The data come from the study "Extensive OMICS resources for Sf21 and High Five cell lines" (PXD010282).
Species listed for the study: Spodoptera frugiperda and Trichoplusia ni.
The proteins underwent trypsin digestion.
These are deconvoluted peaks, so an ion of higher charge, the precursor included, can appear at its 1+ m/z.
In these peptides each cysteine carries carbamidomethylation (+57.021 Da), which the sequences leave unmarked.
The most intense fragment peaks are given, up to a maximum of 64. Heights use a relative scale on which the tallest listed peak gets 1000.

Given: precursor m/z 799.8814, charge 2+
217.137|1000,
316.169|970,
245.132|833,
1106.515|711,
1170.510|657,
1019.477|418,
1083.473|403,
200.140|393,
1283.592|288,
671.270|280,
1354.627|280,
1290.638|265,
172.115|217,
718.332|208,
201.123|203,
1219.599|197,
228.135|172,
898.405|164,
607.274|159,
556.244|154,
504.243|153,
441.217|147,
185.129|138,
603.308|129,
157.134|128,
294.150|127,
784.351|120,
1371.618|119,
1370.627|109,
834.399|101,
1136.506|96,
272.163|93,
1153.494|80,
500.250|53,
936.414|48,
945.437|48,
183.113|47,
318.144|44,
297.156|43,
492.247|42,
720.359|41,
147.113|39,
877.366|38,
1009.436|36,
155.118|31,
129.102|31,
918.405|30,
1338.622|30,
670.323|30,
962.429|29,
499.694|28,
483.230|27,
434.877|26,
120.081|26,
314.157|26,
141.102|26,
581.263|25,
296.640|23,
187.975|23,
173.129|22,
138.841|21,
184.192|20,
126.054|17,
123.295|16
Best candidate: MLALSGQNIDDFM[+15.9949]K (secure)
Molecular formula: C68H111N17O23S2
Calculated mass: 1597.7480 Da
Error: +0.1 ppm
Order not fixed by the main ion series: M1-L2, G6-Q7
Peak labels: 120.08: immonium F | 129.10: y1-H2O | 147.11: y1 | 157.13: int LA-CO | 173.13: int LS-CO | 183.11: int LS-H2O | 185.13: int LA | 200.14: int NI-CO | 201.12: int LS | 217.14: a2 | 228.14: int NI | 245.13: b2 | 272.16: int ALS | 294.15: y2 | 316.17: b3 | 441.22: y3 | 492.25: y4-CH4SO | 556.24: y4 | 607.27: y5-CH4SO | 671.27: y5 | 720.36: y6-CH4SO | 784.35: y6 | 834.40: y7-CH4SO | 898.41: y7 | 1009.44: y8-NH3 | 1019.48: y9-CH4SO | 1083.47: y9 | 1106.52: y10-CH4SO | 1153.49: y10-NH3 | 1170.51: y10 | 1219.60: y11-CH4SO | 1283.59: y11 | 1290.64: y12-CH4SO | 1354.63: y12